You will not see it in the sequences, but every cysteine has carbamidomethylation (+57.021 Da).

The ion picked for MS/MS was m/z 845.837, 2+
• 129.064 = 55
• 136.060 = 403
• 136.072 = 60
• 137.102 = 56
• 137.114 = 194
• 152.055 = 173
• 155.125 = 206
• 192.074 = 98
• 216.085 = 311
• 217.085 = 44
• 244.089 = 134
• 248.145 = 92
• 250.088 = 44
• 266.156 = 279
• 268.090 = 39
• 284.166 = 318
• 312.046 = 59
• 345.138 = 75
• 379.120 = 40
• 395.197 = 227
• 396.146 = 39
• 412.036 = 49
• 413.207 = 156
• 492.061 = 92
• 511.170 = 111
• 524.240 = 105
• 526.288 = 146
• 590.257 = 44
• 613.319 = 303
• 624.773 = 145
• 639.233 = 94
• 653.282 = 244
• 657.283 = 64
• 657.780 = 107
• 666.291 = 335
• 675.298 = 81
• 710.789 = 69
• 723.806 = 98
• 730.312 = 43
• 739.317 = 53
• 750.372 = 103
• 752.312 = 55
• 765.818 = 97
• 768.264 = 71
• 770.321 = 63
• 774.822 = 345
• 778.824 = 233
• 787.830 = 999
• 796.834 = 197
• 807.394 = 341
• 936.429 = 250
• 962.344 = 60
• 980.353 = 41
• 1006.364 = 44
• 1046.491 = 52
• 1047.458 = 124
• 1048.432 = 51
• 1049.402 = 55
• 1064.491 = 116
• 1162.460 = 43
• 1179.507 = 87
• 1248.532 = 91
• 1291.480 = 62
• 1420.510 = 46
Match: AGDTS[+79.9663]DQEGHSLEEK[+8.0142] (secure)
Theoretical neutral mass: 1689.6611 Da; Explained intensity: 43%; Observed mass: 1689.659 Da; Residues the ladder does not order: A1-G2
Assigned peaks: 129.064 b2 | 137.114 y1-H2O | 155.125 y1 | 244.089 b3 | 266.156 y2-H2O | 284.166 y2 | 345.138 b4 | 395.197 y3-H2O | 413.207 y3 | 524.240 y9-NH3++ | 526.288 y4 | 590.257 y10++ | 613.319 y5 | 624.773 y11-H3PO4++ | 675.298 y12-H3PO4++ | 750.372 y6 | 796.834 parent-H3PO4++ | 807.394 y7 | 936.429 y8 | 980.353 b10-H3PO4 | 1046.491 y9-H2O | 1047.458 y9-NH3 | 1064.491 y9 | 1179.507 y10 | 1248.532 y11-H3PO4

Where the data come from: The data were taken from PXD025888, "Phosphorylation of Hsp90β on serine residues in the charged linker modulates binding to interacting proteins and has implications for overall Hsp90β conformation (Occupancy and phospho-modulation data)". The sample was taken from Homo sapiens. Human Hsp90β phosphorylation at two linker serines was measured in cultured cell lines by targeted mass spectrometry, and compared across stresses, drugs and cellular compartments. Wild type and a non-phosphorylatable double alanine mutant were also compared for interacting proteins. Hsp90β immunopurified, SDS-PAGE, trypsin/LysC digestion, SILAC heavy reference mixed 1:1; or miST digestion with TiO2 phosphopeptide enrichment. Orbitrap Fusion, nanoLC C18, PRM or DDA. Spectrometer: Orbitrap Fusion.